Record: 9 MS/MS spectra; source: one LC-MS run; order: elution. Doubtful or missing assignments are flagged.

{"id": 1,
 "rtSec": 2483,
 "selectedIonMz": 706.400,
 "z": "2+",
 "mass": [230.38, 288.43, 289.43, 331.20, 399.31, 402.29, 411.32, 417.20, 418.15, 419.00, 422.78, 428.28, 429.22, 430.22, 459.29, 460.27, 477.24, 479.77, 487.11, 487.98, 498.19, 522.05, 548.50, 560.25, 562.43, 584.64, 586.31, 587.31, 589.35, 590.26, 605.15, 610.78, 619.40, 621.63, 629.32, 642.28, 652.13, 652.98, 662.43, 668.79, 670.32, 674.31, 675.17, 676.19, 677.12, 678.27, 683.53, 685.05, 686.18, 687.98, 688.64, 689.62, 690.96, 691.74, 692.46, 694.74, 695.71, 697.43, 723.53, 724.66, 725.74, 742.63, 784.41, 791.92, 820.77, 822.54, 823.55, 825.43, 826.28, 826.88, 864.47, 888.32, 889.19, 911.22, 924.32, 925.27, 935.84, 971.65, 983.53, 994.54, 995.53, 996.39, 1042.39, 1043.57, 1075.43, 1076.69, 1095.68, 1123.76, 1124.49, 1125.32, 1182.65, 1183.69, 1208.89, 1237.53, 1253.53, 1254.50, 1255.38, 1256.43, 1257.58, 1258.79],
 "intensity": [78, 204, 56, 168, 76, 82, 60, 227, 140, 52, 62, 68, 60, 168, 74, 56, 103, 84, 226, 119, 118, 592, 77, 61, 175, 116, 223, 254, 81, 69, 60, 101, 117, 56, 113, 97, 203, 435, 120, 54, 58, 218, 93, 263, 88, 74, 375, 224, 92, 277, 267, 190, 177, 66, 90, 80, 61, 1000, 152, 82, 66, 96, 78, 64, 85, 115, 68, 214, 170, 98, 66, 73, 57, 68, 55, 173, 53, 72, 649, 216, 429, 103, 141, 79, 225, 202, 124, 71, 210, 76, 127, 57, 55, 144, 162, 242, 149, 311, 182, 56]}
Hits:
#1 (tmt)-SGLVHVGDELR as its M+1 isotope (95%)
Modifications: a TMT 6/10/11-plex tag on the N-terminus
Share of listed intensity explained: 14%
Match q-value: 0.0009
Interpreted peaks:
| m/z | ion |
|---|---|
| 288.43 | y2 |
| 417.20 | y3 |
| 589.35 | y5 |
| 825.43 | y7 |
| 924.32 | y8 |
| 487.11 | b3 |
| 586.31 | b4 |
| 723.53 | b5 |
| 822.54 | b6 |
| 994.54 | b8 |
| 1123.76 | b9 |
| 399.31 | y3-H2O |
| 670.32 | y6-H2O |
| 459.29 | a3 |
| 724.66 | b5 13C |
| 823.55 | b6 13C |

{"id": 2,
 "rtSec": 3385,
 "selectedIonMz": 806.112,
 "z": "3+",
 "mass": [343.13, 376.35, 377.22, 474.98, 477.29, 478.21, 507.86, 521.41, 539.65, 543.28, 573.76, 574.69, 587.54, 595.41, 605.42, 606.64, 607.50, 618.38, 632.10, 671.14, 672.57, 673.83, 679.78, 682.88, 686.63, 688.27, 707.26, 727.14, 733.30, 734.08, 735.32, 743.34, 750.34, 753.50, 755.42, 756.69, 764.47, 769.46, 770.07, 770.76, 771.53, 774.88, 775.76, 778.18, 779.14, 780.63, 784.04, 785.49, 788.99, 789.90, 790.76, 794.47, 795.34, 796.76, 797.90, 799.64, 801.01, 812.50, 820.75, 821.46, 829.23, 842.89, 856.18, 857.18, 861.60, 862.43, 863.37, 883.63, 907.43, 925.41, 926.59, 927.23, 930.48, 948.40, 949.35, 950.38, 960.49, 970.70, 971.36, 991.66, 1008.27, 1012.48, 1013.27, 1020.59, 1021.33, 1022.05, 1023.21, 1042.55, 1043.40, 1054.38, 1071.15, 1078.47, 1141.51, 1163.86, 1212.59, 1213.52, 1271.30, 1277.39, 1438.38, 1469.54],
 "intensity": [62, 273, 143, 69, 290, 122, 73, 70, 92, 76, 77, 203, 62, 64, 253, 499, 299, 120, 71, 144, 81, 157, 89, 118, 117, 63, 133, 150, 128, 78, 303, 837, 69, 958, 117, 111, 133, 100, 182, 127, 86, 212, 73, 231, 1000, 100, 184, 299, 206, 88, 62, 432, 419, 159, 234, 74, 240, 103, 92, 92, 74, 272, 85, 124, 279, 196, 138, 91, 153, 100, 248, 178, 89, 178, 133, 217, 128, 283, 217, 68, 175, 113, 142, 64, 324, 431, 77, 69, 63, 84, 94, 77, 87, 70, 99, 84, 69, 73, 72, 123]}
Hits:
#1 (tmt)-AAAQLLQ(deam)SQAQQSGAQQTK(tmt) (45%)
#2 (tmt)-AAAQLLQSQ(deam)AQQSGAQQTK(tmt) (30%)
#3 (tmt)-AAAQ(deam)LLQSQAQQSGAQQTK(tmt) (15%)
Interpreted peaks for the leading candidate:
| m/z | ion |
|---|---|
| 376.35 | y1 |
| 477.29 | y2 |
| 605.42 | y3 |
| 861.60 | y6 |
| 474.98 | y7²⁺ |
| 926.59 | b7 |
| 606.64 | b10²⁺ |
| 671.14 | b11²⁺ |
| 735.32 | b12²⁺ |
| 970.70 | b17²⁺ |
| 1021.33 | b18²⁺ |
| 587.54 | y3-H2O |
| 478.21 | y2 13C |
| 862.43 | y6 13C |

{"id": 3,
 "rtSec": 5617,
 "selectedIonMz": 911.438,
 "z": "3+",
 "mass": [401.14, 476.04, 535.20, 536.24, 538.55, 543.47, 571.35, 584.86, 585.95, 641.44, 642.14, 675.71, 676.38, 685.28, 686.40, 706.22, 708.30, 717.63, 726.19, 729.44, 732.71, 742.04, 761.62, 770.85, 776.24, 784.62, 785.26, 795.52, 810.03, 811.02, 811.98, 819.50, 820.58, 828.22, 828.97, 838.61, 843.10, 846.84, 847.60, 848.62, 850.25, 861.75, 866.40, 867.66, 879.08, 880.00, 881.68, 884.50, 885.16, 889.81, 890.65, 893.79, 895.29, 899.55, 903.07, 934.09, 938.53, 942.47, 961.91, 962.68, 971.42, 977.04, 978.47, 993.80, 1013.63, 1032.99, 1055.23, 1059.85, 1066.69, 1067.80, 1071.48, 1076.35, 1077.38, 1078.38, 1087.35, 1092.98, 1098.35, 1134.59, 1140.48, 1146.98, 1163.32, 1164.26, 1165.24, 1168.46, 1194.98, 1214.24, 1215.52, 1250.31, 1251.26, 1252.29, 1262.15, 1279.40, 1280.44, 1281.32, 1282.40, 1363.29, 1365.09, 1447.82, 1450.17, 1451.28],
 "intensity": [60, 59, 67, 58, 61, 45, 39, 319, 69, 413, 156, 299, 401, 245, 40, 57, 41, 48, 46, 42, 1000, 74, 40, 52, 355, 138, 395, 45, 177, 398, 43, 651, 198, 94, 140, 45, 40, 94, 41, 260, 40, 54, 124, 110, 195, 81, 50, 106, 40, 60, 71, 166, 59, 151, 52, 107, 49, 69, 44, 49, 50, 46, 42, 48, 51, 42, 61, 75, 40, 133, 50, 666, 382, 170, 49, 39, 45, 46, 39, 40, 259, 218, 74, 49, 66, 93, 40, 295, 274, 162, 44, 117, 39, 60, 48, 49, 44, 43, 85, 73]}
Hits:
#1 (tmt)-AVHSEGMQVLSLSSPLC(cam)DDGEDR as its M+1 isotope (95%)
Modifications: a TMT 6/10/11-plex tag on the N-terminus and carbamidomethylation on C17
Share of listed intensity explained: 52%
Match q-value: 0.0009
Interpreted peaks:
| m/z | ion |
|---|---|
| 476.04 | y4 |
| 706.22 | y6 |
| 866.40 | y7 |
| 1076.35 | y9 |
| 1163.32 | y10 |
| 1250.31 | y11 |
| 811.02 | y22³⁺ |
| 1168.46 | b9 |
| 584.86 | b9²⁺ |
| 641.44 | b10²⁺ |
| 685.28 | b11²⁺ |
| 785.26 | b13²⁺ |
| 828.22 | b14²⁺ |
| 1279.40 | b22²⁺ |
| 675.71 | b11-H2O²⁺ |
| 819.50 | b14-H2O²⁺ |
| 732.71 | b12-H2O²⁺ or b12-NH3²⁺ |
| 776.24 | b13-H2O²⁺ or b13-NH3²⁺ |
| 1077.38 | y9 13C |
| 1164.26 | y10 13C |
| 1251.26 | y11 13C |

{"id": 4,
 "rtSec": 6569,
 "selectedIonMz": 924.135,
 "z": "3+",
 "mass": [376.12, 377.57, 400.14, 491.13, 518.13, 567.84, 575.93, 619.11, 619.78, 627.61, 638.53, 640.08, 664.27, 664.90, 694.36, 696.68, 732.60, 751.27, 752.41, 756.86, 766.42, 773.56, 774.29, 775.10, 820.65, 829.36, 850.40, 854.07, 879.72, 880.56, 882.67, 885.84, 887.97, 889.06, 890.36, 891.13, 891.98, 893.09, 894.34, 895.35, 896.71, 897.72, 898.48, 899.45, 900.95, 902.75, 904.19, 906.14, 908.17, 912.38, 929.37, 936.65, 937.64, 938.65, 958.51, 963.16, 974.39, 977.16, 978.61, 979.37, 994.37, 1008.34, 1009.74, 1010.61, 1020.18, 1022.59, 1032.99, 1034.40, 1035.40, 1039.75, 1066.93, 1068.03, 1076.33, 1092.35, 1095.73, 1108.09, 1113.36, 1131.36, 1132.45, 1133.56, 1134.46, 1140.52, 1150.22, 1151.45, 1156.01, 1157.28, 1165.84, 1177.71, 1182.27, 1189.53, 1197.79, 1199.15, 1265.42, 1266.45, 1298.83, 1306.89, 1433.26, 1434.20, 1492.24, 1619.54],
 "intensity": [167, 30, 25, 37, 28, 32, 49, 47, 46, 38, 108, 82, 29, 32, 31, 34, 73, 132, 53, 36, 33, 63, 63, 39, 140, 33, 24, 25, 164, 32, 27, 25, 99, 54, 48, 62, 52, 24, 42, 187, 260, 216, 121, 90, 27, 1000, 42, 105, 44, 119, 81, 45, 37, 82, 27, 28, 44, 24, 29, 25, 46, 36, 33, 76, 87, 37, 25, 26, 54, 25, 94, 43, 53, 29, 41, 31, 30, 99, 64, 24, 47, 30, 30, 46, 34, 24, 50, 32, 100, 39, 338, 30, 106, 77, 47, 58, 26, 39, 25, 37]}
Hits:
#1 (tmt)-YAYEYDVDGQ(deam)LQTVYLNEK(tmt) (15%)
#2 (tmt)-YAYEYDVDGQLQ(deam)TVYLNEK(tmt) (5%)
#3 none of these (80%)
Interpreted peaks for the leading candidate:
| m/z | ion |
|---|---|
| 376.12 | y1 |
| 895.35 | y5 |
| 1095.73 | y7 |
| 1034.40 | b6 |
| 938.65 | b14²⁺ |
| 1020.18 | b15²⁺ |
| 1197.79 | b18²⁺ |
| 929.37 | b14-H2O²⁺ |

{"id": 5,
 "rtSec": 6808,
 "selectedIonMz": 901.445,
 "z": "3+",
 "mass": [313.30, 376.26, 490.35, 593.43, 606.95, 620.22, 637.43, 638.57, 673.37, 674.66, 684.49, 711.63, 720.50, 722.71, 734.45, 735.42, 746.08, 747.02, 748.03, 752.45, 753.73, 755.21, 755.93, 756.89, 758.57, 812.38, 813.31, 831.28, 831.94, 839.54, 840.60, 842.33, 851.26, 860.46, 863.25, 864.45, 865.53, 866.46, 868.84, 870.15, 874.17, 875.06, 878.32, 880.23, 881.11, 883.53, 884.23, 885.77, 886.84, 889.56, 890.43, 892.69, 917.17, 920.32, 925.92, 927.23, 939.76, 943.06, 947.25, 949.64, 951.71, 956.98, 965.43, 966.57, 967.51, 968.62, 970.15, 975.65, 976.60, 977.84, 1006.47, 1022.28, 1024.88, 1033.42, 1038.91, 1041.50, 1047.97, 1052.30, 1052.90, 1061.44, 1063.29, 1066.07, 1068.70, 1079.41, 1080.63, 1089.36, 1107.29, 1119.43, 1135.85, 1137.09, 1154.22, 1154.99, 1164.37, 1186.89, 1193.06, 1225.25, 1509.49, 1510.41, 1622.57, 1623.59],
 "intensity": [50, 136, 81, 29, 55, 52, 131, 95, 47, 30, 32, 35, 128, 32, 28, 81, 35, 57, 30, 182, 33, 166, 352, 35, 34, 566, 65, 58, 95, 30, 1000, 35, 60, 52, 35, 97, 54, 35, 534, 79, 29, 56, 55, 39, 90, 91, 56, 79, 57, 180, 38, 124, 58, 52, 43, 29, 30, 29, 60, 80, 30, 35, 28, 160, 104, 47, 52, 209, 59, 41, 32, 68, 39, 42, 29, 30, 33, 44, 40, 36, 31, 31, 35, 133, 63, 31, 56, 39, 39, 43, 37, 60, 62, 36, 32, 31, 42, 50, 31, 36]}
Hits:
#1 (tmt)-VSADTC(cam)NTC(cam)EAALLDVDFNK(tmt) as its M+1 isotope (45%)
#2 (tmt)-VSADTC(cam)N(deam)TC(cam)EAALLDVDFNK(tmt) (20%)
#3 none of these (35%)
Interpreted peaks for the leading candidate:
| m/z | ion |
|---|---|
| 376.26 | y1 |
| 490.35 | y2 |
| 637.43 | y3 |
| 752.45 | y4 |
| 966.57 | y6 |
| 755.21 | b12²⁺ |
| 868.84 | b14²⁺ |
| 925.92 | b15²⁺ |
| 975.65 | b16²⁺ |
| 734.45 | y4-H2O |
| 735.42 | y4-NH3 |
| 967.51 | y6 13C |

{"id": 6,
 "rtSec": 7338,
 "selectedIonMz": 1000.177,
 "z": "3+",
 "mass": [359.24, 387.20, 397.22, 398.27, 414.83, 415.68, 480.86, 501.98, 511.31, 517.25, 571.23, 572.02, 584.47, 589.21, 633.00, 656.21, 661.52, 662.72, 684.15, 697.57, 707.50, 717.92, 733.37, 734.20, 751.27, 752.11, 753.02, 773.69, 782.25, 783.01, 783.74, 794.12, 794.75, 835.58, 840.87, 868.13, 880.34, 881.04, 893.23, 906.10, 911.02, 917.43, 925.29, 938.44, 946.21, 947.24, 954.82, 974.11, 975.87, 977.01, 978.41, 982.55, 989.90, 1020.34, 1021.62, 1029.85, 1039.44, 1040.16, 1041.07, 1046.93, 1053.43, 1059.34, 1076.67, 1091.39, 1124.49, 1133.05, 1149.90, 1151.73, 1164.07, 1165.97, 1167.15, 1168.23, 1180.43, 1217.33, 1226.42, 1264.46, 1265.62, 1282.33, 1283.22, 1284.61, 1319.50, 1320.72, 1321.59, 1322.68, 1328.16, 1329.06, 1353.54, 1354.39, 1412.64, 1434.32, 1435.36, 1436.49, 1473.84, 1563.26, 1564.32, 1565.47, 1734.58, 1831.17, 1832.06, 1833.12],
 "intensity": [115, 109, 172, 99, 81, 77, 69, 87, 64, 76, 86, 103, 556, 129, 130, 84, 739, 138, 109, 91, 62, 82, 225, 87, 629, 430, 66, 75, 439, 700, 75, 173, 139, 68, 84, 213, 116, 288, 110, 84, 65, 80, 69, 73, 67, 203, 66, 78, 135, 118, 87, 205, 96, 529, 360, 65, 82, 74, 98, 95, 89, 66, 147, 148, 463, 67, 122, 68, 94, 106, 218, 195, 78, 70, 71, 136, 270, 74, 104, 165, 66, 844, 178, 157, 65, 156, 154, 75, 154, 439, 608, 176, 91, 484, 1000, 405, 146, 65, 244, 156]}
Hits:
#1 (tmt)-EPPPTPPGYVGIPIADFPEGPC(cam)HPAR as its M+1 isotope (55%)
#2 none of these (45%)
Interpreted peaks:
| m/z | ion |
|---|---|
| 794.12 | y7 |
| 1020.34 | y9 |
| 1167.15 | y10 |
| 584.47 | y10²⁺ |
| 1282.33 | y11 |
| 1353.54 | y12 |
| 1563.26 | y14 |
| 782.25 | y14²⁺ |
| 1124.49 | y21²⁺ |
| 880.34 | y25³⁺ |
| 751.27 | b5 |
| 1264.46 | b10 |
| 1434.32 | b12 |
| 1328.16 | b23²⁺ |
| 906.10 | y8-NH3 |
| 1168.23 | y10 13C |
| 1354.39 | y12 13C |

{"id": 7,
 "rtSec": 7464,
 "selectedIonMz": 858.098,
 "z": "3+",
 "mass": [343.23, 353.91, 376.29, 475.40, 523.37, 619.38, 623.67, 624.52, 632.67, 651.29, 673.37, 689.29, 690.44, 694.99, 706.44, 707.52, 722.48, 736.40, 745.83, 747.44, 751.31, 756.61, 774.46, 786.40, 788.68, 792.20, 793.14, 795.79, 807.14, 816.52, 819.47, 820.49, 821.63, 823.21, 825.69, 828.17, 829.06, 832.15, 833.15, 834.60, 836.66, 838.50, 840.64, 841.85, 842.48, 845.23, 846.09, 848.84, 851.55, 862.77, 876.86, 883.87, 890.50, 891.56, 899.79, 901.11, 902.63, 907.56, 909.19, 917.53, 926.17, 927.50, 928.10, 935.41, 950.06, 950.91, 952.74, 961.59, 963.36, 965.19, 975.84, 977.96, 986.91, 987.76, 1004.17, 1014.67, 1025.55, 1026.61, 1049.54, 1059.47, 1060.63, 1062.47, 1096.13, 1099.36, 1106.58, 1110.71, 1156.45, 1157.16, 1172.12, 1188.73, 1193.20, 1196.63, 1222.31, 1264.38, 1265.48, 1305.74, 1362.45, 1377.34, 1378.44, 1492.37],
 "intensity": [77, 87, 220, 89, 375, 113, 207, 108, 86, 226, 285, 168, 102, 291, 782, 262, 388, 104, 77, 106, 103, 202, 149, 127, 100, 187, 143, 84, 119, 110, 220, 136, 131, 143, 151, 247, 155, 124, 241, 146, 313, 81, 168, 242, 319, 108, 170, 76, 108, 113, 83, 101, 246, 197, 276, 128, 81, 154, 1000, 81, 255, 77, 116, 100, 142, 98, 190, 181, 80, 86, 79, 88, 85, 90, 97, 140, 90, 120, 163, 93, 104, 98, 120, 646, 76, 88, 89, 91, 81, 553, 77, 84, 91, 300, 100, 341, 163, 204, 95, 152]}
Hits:
#1 (tmt)-ISFLGDEDSALDN(deam)GGEAQFK(tmt) (90%)
Modifications: a TMT 6/10/11-plex tag on the N-terminus, deamidation on N13 and a TMT 6/10/11-plex tag on K20
Share of listed intensity explained: 20%
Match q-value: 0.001
Interpreted peaks:
| m/z | ion |
|---|---|
| 376.29 | y1 |
| 523.37 | y2 |
| 651.29 | y3 |
| 722.48 | y4 |
| 851.55 | y5 |
| 343.23 | b1 |
| 747.44 | b5 |
| 1106.58 | b8 |
| 689.29 | b11²⁺ |
| 833.15 | b14²⁺ |
| 926.17 | b16²⁺ |
| 961.59 | b17²⁺ |
| 1025.55 | b18²⁺ |
| 1099.36 | b19²⁺ |
| 890.50 | y6-H2O |
| 1062.47 | y8-H2O |

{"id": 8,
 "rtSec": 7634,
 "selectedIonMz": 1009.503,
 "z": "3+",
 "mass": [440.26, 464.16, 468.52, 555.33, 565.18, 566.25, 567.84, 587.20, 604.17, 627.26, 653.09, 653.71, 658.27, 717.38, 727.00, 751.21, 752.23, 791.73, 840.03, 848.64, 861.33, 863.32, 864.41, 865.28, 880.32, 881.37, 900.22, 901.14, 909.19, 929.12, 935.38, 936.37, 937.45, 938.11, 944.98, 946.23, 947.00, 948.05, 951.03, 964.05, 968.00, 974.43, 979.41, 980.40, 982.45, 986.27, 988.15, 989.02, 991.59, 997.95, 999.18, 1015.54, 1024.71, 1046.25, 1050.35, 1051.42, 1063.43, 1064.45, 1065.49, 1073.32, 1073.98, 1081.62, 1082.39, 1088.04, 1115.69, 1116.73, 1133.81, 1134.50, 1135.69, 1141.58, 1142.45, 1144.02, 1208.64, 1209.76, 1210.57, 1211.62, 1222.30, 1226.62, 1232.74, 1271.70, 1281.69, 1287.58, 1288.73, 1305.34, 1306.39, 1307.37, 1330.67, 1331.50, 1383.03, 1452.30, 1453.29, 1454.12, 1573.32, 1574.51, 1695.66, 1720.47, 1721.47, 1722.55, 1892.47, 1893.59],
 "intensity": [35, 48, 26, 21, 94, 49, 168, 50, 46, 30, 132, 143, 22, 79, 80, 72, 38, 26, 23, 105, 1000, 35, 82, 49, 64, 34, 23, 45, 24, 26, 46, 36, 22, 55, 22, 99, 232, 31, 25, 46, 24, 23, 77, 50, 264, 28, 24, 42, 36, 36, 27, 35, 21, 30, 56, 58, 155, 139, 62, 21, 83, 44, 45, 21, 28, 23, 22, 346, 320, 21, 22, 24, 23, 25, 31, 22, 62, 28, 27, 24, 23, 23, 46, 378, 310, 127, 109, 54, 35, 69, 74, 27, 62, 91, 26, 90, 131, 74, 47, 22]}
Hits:
#1 (tmt)-TSGELFAQAPVDQFPGTAVESVTDSSR as its M+1 isotope (50%)
#2 (tmt)-TSGELFAQAPVDQ(deam)FPGTAVESVTDSSR (30%)
#3 none of these (20%)
Interpreted peaks for the leading candidate:
| m/z | ion |
|---|---|
| 464.16 | y4 |
| 565.18 | y5 |
| 751.21 | y7 |
| 880.32 | y8 |
| 979.41 | y9 |
| 1050.35 | y10 |
| 1208.64 | y12 |
| 653.71 | y13²⁺ |
| 727.00 | y14²⁺ |
| 1695.66 | y16 |
| 848.64 | y16²⁺ |
| 946.23 | y18²⁺ |
| 982.45 | y19²⁺ |
| 1081.62 | y21²⁺ |
| 604.17 | b4 |
| 717.38 | b5 |
| 864.41 | b6 |
| 935.38 | b7 |
| 1063.43 | b8 |
| 1134.50 | b9 |
| 567.84 | b9²⁺ |
| 1330.67 | b11 |
| 861.33 | b14²⁺ |
| 1073.98 | b19²⁺ |
| 1281.69 | b23²⁺ |
| 863.32 | y8-NH3 |
| 1287.58 | y13-H2O |
| 752.23 | y7 13C |
| 865.28 | b6 13C |
| 881.37 | y8 13C |
| 980.40 | y9 13C |
| 1331.50 | b11 13C |

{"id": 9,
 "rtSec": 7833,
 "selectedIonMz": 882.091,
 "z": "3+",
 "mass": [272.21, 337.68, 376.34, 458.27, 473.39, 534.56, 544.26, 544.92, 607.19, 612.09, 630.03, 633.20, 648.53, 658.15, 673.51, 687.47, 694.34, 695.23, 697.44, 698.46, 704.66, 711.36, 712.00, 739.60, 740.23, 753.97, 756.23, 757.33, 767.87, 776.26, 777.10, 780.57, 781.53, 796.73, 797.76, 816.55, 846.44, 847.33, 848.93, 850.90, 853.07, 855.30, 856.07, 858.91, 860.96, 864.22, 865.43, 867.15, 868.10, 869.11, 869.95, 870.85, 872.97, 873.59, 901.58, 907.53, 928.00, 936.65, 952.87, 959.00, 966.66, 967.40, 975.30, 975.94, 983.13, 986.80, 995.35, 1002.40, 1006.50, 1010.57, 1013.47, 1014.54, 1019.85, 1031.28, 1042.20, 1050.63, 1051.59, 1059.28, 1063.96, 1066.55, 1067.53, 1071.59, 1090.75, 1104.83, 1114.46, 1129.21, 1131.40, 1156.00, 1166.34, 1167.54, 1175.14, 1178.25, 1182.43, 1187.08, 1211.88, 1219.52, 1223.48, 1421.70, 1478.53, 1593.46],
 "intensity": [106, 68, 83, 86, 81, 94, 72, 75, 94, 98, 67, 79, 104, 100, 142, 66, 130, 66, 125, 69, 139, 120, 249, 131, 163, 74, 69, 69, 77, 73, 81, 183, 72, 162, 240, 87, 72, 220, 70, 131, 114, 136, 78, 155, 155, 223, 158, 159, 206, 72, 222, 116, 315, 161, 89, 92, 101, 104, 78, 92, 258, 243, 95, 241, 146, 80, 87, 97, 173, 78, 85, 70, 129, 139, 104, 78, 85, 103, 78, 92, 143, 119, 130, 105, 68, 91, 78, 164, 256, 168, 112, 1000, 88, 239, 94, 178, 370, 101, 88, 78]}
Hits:
#1 (tmt)-N(deam)SFQAEC(cam)VGPFSDPLASSTFPR (65%)
#2 (tmt)-NSFQ(deam)AEC(cam)VGPFSDPLASSTFPR (15%)
#3 none of these (20%)
Interpreted peaks for the leading candidate:
| m/z | ion |
|---|---|
| 272.21 | y2 |
| 607.19 | y5 |
| 694.34 | y6 |
| 975.30 | y9 |
| 1421.70 | y13 |
| 711.36 | y13²⁺ |
| 1478.53 | y14 |
| 740.23 | y14²⁺ |
| 907.53 | b6 |
| 1067.53 | b7 |
| 1166.34 | b8 |
| 1223.48 | b9 |
| 975.94 | b16²⁺ |
| 1187.08 | b20²⁺ |
| 1010.57 | b17-H2O²⁺ |
| 1178.25 | b20-H2O²⁺ |
| 695.23 | y6 13C |
| 1167.54 | b8 13C |

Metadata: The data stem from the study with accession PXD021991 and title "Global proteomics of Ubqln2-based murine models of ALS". The study covers Homo sapiens and Mus musculus. Sample conditions: material: hippocampus; tmt channels: Ubqln2 knockout and wild type littermates mixed; method: TMT10-plex SPS-MS3, Orbitrap Fusion; fraction: 2. The digestion used trypsin. Peptide fragmentation: CID. Fragment m/z values are accurate only to about 0.5.